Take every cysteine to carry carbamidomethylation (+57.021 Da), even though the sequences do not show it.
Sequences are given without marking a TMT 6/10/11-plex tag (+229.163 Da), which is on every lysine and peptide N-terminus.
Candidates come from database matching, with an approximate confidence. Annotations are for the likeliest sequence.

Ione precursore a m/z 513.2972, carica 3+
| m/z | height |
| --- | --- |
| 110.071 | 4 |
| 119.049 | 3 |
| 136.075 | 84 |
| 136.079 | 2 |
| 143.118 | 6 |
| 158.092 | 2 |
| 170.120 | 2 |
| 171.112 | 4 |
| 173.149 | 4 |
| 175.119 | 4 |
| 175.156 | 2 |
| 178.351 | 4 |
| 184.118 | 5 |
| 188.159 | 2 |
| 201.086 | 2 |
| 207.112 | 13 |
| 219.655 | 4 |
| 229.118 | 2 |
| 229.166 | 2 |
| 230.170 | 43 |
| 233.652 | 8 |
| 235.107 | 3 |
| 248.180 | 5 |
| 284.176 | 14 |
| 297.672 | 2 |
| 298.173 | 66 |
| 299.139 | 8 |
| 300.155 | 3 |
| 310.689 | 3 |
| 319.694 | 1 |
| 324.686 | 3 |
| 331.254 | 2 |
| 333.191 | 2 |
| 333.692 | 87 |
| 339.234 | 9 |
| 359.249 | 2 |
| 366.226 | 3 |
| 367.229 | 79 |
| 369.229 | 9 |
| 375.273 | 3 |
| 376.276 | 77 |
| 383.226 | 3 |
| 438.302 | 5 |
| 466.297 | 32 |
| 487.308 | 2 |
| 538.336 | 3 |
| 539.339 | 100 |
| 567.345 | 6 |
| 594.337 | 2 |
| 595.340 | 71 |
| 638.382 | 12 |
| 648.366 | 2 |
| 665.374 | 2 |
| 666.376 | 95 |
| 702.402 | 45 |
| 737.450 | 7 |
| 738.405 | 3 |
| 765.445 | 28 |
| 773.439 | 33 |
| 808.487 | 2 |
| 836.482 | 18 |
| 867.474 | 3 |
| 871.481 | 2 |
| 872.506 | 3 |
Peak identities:
110.071,immonium H
136.075,immonium Y
143.118,AV-CO internal
171.112,AV internal
184.118,b1(2+)
201.086,EA internal
207.112,AY-CO internal
229.118,VE internal
230.170,cleaved tag
233.652,b2(2+)
235.107,AY internal
298.173,b3(2+)
300.155,VEA internal
324.686,b4-H2O(2+)
333.692,b4(2+)
339.234,a1
359.249,y1-NH3
367.229,b1
376.276,y1
383.226,b5(2+)
438.302,a2
466.297,b2
539.339,y2
567.345,a3
595.340,b3
638.382,a4
648.366,b4-H2O
666.376,b4
702.402,y3
737.450,a5
765.445,b5
773.439,y4
808.487,a6
836.482,b6
872.506,y5
Proposed sequence: HVEAVAYYK, 99%
Mods: only the fixed ones | Precursor error: -0.5 ppm | Backbone bonds with an ion: 8 of 8 | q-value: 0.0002 | Observed mass: 1536.870 Da

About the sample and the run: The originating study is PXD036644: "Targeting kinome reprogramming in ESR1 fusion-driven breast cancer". The study's record names Homo sapiens and Mus musculus. Recorded for this sample: material: patient-derived xenograft tumor; clinical group: ER-positive breast cancer; fraction: 04. The proteins had been digested by trypsin. The spectra come from LTQ Orbitrap, and fragmentation was by HCD.